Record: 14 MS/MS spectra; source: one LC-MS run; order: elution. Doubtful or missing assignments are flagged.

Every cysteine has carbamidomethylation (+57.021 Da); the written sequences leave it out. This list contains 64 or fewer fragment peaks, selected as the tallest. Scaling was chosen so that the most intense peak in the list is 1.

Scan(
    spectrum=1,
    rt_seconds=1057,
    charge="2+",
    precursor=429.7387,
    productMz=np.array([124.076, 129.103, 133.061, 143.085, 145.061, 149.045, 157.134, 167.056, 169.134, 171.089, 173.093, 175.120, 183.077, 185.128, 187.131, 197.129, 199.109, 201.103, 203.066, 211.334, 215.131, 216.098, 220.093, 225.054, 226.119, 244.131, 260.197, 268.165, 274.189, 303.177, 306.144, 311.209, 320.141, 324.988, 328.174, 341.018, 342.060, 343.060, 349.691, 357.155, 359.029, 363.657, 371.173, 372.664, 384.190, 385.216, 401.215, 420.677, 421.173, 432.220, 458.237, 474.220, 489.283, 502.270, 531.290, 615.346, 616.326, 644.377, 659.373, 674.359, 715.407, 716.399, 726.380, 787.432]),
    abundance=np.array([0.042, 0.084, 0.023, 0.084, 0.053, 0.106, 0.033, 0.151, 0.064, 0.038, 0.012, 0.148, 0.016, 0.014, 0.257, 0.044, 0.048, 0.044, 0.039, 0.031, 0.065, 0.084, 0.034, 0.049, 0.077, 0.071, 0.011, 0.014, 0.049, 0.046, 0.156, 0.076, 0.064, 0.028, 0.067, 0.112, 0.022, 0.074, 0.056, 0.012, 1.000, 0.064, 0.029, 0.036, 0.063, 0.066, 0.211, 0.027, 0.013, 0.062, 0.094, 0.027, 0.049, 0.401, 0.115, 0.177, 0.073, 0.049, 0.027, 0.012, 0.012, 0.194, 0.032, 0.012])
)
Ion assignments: y1 +R at 175.120 | y2 +V at 274.189 | y7 at 787.432 | b2 +AL at 185.128 | y7-H2O++ at 385.216 | a2 at 157.134
Possible peptides:
#1 ALGDEVVR, strong, 90%
Apparently also in the isolation window: SGALVEQR, charge 2, m/z 430.24; its peaks: b2 at 145.061 | b3 at 216.098 | y2 at 303.177 | y3 at 432.220 | y4 at 531.290 | y5 at 644.377 | y6 at 715.407

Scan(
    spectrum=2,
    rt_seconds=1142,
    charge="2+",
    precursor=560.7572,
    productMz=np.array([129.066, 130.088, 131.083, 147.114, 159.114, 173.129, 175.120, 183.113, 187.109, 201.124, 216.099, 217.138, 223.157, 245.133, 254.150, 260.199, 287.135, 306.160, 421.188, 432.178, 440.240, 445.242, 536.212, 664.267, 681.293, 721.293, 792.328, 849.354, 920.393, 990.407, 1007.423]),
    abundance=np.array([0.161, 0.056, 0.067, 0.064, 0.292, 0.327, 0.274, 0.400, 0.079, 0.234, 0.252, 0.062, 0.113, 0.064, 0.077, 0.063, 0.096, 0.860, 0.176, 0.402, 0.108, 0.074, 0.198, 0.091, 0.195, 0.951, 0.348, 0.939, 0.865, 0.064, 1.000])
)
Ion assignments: y1 +R at 175.120 | y2 +M at 306.160 | y3 +D at 421.188 | y4 +D at 536.212 | y5 +Q at 664.267 | y6 +G at 721.293 | y7 +A at 792.328 | y8 +G at 849.354 | y9 +A at 920.393 | y10 +S at 1007.423 | b2 +IS at 201.124 | y10-NH3 at 990.407 | b2-H2O at 183.113 | b3-H2O at 254.150 | a2 at 173.129 | internal AG at 129.066 | internal SAG at 216.099 | internal SAGA at 287.135
Possible peptides:
#1 ISAGAGQDDMR, very strong, 99%

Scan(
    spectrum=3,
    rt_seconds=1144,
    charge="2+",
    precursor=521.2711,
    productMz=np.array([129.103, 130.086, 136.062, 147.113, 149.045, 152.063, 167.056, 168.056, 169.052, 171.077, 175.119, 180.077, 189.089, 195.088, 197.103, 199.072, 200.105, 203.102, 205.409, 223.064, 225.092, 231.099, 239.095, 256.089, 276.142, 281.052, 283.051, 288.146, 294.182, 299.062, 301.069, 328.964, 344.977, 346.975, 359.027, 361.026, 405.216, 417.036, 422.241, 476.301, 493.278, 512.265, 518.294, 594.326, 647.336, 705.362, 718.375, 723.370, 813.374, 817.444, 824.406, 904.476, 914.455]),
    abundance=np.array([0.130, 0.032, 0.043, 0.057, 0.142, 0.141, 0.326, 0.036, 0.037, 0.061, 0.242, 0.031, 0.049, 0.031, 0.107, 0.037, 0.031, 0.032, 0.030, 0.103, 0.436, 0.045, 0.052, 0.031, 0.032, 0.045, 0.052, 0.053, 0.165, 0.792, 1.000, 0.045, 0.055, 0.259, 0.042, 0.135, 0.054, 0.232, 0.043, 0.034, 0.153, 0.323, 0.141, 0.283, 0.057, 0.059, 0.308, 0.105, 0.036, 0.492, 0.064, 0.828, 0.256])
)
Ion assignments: y1 +R at 175.119 | y4 +TIE at 518.294 | y5 +E at 647.336 | y6 +A at 718.375 | y7 +V at 817.444 | y8 +S at 904.476 | a2 at 197.103 | p-H2O++ at 512.265
Possible peptides:
#1 HSVAETIER, very strong, 99%

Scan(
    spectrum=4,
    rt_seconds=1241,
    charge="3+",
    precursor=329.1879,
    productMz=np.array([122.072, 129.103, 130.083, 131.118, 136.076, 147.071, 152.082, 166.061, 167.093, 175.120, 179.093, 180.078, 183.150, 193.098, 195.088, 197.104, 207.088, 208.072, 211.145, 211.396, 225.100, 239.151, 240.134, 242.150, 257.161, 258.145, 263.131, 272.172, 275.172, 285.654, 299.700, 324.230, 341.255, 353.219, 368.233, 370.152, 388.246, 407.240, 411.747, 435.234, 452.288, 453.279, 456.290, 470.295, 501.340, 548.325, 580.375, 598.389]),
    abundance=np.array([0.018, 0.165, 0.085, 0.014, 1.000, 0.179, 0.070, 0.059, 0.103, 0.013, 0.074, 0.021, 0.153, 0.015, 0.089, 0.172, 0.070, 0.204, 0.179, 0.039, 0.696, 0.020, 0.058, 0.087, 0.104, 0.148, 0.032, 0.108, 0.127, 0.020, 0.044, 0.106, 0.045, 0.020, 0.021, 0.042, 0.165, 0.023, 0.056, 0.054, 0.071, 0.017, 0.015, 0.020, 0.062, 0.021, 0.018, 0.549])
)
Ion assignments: y2 +QK at 275.172 | y4 +LL at 501.340 | y5 +P at 598.389 | y5++ at 299.700 | y6++ +H at 368.233 | y7++ +S at 411.747 | y1-H2O at 129.103 | y2-H2O at 257.161 | y2-NH3 at 258.145 | b3-H2O at 370.152 | internal PLL at 324.230 | internal SHPL at 435.234 | internal PLLQ at 452.288 | imm. Y at 136.076
Possible peptides:
#1 YSHPLLQK, very strong, 99%

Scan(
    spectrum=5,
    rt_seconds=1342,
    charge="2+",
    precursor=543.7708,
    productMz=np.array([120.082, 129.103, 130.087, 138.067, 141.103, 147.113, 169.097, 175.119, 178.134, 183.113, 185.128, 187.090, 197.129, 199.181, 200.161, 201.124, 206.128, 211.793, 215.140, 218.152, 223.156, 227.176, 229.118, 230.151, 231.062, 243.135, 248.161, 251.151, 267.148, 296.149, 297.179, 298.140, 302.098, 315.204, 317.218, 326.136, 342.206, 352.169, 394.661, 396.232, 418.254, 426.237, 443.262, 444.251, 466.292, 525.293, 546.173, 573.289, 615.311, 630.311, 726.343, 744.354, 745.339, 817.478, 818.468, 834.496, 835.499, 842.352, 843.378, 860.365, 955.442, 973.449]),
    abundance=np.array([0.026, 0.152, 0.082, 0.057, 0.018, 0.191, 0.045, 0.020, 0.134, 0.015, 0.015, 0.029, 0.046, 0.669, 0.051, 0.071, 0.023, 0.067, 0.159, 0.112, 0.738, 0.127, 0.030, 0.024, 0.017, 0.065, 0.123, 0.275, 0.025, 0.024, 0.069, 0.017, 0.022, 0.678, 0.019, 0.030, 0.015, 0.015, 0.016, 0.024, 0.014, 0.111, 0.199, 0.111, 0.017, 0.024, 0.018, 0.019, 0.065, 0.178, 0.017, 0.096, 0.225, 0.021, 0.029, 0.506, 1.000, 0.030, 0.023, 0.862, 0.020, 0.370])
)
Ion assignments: y1 +K at 147.113 | y2 +A at 218.152 | y3 +P at 315.204 | y4 +E at 444.251 | y5 +E at 573.289 | y6 +G at 630.311 | y7 +D at 745.339 | y8 +D at 860.365 | y9 +L at 973.449 | b2 +IL at 227.176 | b3 +D at 342.206 | y1-H2O at 129.103 | y1-NH3 at 130.087 | y2-NH3 at 201.124 | y4-H2O at 426.237 | y8-H2O at 842.352 | y9-H2O at 955.442 | a2 at 199.181 | internal PA-CO at 141.103 | internal PA at 169.097 | internal LD at 229.118 | internal DD at 231.062 | internal EPA at 298.140 | internal DGE at 302.098
Possible peptides:
#1 ILDDGEEPAK, very strong, 99%

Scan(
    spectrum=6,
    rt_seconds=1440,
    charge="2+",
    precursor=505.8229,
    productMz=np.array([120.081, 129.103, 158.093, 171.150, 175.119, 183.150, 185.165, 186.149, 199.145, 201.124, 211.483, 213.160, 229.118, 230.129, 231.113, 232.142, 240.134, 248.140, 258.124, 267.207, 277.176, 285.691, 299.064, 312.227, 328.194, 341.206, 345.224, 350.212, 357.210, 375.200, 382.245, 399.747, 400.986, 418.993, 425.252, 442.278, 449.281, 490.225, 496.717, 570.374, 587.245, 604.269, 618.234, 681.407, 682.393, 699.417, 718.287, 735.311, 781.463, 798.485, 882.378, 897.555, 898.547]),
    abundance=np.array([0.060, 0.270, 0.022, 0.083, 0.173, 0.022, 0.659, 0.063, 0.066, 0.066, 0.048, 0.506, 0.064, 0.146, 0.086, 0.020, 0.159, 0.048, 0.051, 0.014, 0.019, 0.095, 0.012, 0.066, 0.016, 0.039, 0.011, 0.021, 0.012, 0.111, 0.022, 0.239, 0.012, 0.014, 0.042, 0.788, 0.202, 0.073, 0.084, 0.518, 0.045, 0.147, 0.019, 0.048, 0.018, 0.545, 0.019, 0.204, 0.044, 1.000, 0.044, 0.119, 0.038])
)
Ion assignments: y1 +R at 175.119 | y2 +G at 232.142 | y3 +I at 345.224 | y4 +P at 442.278 | y5 +K at 570.374 | y5++ at 285.691 | y6 +E at 699.417 | y6++ at 350.212 | y7 +V at 798.485 | y7++ at 399.747 | y8 +V at 897.555 | y8++ at 449.281 | b2 +IV at 213.160 | b3 +V at 312.227 | y1-NH3 at 158.093 | y4-NH3 at 425.252 | y5-NH3++ at 277.176 | y6-H2O at 681.407 | y6-NH3 at 682.393 | y6-H2O++ at 341.206 | y7-NH3 at 781.463 | a2 at 185.165 | internal VV-CO at 171.150 | internal VV at 199.145 | internal VE-CO at 201.124 | internal VE at 229.118
Possible peptides:
#1 IVVEKPIGR, very strong, 99%
Apparently also in the isolation window: QFMNDAER, charge 2, m/z 505.72; its peaks: y3 at 375.200 | y4 at 490.225 | y5 at 604.269 | y6 at 735.311 | y7 at 882.378

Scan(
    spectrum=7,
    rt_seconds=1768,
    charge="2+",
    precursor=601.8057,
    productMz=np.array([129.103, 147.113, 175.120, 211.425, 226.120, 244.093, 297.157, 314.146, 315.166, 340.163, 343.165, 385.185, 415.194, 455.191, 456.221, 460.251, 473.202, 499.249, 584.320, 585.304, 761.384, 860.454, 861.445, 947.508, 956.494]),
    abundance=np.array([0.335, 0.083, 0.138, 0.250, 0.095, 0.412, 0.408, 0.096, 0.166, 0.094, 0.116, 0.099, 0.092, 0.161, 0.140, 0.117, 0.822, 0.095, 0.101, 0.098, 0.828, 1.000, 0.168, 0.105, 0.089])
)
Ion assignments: y1 +R at 175.120 | y6 at 761.384 | y7 +V at 860.454 | b3 +ADG at 244.093 | b4 +V at 343.165 | a4 at 315.166
Possible peptides:
#1 ADGVVTQDEIR, strong, 90%

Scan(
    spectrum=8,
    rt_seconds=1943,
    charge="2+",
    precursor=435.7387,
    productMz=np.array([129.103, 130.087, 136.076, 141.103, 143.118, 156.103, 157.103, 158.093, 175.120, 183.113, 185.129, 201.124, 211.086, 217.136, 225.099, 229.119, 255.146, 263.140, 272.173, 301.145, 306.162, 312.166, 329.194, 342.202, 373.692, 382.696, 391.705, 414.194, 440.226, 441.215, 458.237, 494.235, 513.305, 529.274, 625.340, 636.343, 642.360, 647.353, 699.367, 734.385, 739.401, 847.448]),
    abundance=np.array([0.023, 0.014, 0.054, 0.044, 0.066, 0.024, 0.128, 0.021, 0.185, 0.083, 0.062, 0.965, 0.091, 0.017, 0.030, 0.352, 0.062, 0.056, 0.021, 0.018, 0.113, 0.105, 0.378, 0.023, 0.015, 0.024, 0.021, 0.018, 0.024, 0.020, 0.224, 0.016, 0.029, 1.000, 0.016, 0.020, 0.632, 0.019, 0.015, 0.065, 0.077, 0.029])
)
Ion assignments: y1 +R at 175.120 | y2 +P at 272.173 | y3 +G at 329.194 | y4 +E at 458.237 | y5 +A at 529.274 | y6 +I at 642.360 | b2 +DL at 229.119 | b3 +I at 342.202 | y1-NH3 at 158.093 | y2-NH3 at 255.146 | y3-NH3 at 312.166 | y4-H2O at 440.226 | y4-NH3 at 441.215 | a2 at 201.124 | internal IA at 185.129
Possible peptides:
#1 DLIAEGPR, very strong, 99%

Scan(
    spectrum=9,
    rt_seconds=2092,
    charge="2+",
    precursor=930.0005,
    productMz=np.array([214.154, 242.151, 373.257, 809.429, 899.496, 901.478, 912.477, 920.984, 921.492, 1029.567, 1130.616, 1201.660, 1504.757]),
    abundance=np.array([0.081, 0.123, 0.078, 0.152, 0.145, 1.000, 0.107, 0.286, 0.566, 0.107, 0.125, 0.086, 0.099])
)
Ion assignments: y3 +VVR at 373.257 | y9 at 901.478 | y10 +K at 1029.567 | y11 +T at 1130.616 | y12 +A at 1201.660 | y15 +STD at 1504.757 | y16++ +L at 809.429 | b2 +QI at 242.151 | a2 at 214.154 | p-H2O++ at 920.984 | p-NH3++ at 921.492
Possible peptides:
#1 QILSTDATKPGATSDVVR, strong, 90%

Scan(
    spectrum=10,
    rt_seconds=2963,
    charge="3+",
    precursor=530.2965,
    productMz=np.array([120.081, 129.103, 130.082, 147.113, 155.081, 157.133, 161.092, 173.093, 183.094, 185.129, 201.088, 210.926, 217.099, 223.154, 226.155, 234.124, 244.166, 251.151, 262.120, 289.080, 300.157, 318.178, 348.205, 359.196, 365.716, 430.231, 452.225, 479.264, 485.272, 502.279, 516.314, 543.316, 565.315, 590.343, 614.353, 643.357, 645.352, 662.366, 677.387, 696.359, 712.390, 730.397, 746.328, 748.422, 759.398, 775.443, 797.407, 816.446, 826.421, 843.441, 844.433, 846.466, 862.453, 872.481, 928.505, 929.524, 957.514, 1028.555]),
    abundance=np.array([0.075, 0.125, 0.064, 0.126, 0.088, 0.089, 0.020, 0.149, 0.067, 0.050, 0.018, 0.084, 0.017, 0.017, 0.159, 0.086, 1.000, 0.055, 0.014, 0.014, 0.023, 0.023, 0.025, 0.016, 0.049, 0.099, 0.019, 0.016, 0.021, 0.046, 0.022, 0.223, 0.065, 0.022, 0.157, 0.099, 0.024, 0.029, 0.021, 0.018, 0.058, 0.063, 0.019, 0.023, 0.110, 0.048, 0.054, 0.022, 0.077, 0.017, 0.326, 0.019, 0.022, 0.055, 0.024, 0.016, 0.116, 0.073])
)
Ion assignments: y1 +K at 147.113 | y2 +P at 244.166 | y3 +D at 359.196 | y4 +A at 430.231 | y5 +I at 543.316 | y6 +A at 614.353 | y9 +SNL at 928.505 | b2 +EA at 201.088 | y1-H2O at 129.103 | y2-H2O at 226.155 | b6-H2O at 643.357 | b7-H2O at 730.397 | b8-H2O at 844.433 | b9-H2O at 957.514 | b9-H2O++ at 479.264 | b10-H2O at 1028.555 | a2 at 173.093 | internal LA-CO at 157.133 | internal LA at 185.129 | internal IH-CO at 223.154 | internal IH at 251.151 | internal IAD at 300.157 | internal PIH at 348.205 | internal HLSN at 452.225 | internal PIHLSN at 662.366
Possible peptides:
#1 EAPIHLSNLAIADPK, very strong, 99%
Apparently also in the isolation window: KDGAIINMASVASSVK, charge 3, m/z 530.96; its peaks: b5 at 485.272 | y7 at 677.387 | y8 at 748.422 | b8 at 843.441

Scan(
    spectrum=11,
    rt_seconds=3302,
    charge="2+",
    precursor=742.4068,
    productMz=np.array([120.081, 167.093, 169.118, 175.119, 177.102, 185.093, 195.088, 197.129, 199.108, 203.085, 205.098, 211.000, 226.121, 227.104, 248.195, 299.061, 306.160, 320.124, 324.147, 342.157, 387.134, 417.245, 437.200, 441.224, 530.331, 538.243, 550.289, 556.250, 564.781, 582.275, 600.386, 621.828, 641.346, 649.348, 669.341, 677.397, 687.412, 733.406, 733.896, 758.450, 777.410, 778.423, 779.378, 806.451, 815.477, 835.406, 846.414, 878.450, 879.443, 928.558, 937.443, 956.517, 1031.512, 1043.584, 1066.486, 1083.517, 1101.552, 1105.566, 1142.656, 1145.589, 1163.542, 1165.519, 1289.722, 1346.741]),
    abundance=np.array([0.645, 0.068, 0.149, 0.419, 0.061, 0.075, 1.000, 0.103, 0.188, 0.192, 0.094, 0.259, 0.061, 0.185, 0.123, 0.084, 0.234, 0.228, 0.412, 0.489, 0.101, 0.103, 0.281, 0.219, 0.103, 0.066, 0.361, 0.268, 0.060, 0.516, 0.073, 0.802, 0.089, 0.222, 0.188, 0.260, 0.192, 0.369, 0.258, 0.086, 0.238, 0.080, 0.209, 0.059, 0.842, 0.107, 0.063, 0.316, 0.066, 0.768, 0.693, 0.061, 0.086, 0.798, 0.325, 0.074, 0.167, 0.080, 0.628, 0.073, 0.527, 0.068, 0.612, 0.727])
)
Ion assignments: y1 +R at 175.119 | y6 at 600.386 | y7 +S at 687.412 | y8 +A at 758.450 | y9 +G at 815.477 | y10 +L at 928.558 | y11 +D at 1043.584 | y12 +V at 1142.656 | y13 +F at 1289.722 | y14 +G at 1346.741 | b2 +HG at 195.088 | b3 +F at 342.157 | b4 +V at 441.224 | b5 +D at 556.250 | b6 +L at 669.341 | b12 at 1083.517 | b3-H2O at 324.147 | b5-H2O at 538.243 | b8-H2O at 779.378 | a2 at 167.093 | a6 at 641.346 | p-H2O++ at 733.406 | p-NH3++ at 733.896 | imm. F at 120.081
Possible peptides:
#1 HGFVDLGASGAAILR, very strong, 99%
Apparently also in the isolation window: FGDPECQVLMMR, charge 2, m/z 741.83; its peaks: b2 at 205.098 | y2 at 306.160 | b3 at 320.124 | y3 at 437.200 | y4 at 550.289 | y5 at 649.348 | y6 at 777.410 | y7 at 937.443 | y8 at 1066.486 | y9 at 1163.542

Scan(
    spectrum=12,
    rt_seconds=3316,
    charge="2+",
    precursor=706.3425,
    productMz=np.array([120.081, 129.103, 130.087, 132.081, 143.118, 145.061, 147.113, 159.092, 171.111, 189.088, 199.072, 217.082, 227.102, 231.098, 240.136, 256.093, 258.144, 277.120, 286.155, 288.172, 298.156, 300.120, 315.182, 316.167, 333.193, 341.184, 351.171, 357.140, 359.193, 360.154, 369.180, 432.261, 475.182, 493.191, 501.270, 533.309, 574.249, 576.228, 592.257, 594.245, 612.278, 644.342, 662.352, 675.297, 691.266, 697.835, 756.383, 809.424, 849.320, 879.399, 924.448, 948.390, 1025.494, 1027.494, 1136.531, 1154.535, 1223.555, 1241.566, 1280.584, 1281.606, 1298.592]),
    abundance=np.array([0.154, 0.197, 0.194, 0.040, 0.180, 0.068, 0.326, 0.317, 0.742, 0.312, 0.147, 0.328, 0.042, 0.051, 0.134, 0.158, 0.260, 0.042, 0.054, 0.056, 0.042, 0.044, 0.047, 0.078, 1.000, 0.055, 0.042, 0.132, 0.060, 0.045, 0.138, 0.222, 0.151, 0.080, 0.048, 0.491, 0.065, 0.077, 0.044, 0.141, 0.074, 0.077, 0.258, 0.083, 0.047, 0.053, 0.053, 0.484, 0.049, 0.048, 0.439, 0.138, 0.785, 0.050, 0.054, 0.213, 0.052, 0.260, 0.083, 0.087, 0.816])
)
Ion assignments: y1 +K at 147.113 | y2 +W at 333.193 | y3 +V at 432.261 | y4 +T at 533.309 | y5 +E at 662.352 | y6 +F at 809.424 | y7 +D at 924.448 | y8 +T at 1025.494 | y9 +E at 1154.535 | y10 +S at 1241.566 | y11 +G at 1298.592 | b2 +IG at 171.111 | b3 +S at 258.144 | y1-H2O at 129.103 | y1-NH3 at 130.087 | y2-H2O at 315.182 | y2-NH3 at 316.167 | y5-H2O at 644.342 | y9-H2O at 1136.531 | y10-H2O at 1223.555 | y10-H2O++ at 612.278 | y11-H2O at 1280.584 | b3-H2O at 240.136 | b4-H2O at 369.180 | a2 at 143.118 | p-NH3++ at 697.835 | internal GS at 145.061 | internal SE-CO at 189.088 | internal SE-H2O at 199.072 | internal SE at 217.082 | internal ET at 231.098 | internal FE at 277.120 | internal VW at 286.155 | internal ETDF at 493.191 | imm. F at 120.081 | imm. W at 159.092
Possible peptides:
#1 IGSETDFETVWK, very strong, 99%

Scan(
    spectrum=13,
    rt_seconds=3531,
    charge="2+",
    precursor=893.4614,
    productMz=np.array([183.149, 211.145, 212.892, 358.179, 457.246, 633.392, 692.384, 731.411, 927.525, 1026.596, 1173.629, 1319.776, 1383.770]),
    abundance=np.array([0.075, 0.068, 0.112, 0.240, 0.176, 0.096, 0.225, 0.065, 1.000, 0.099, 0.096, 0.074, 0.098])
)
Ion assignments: y7 at 731.411 | y9 +PV at 927.525 | y10 +V at 1026.596 | y11 +M[Oxidation] at 1173.629 | y13 +PI at 1383.770 | y13++ at 692.384 | y13-CH4SO at 1319.776 | internal PI-CO at 183.149 | internal PI at 211.145 | internal PIM[Oxidation] at 358.179 | internal PIM[Oxidation]V at 457.246
Possible peptides:
#1 DTGEPIM[Oxidation]VPVGVETLGR, strong, 90%

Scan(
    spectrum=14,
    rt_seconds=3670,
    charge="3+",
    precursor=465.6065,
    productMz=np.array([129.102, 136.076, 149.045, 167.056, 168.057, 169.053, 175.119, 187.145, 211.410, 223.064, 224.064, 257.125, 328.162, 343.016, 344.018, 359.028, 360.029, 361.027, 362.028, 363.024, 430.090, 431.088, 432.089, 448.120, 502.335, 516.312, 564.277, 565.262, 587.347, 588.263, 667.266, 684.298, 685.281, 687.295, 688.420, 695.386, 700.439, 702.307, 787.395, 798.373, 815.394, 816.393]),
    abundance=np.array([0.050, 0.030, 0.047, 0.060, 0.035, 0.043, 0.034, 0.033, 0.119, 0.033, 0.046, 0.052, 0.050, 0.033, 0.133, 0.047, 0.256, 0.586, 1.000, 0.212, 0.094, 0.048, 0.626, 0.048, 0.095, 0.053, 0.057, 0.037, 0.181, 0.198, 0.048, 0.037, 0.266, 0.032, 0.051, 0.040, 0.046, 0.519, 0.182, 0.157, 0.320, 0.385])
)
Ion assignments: y5 at 516.312 | y6 +A at 587.347 | y7 +I at 700.439 | y1-H2O at 129.102 | b6-H2O at 564.277 | b6-NH3 at 565.262
Possible peptides:
#1 QPDAAVLIAANALK, weak, 60%
#2 other, weak, 40%

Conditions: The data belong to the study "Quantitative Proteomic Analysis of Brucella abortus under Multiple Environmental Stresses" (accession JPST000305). Material from Brucella abortus was analysed. Sample conditions: strain: 104-M; material: cells. Proteolysis was carried out with trypsin. Spectrometer: Q Exactive.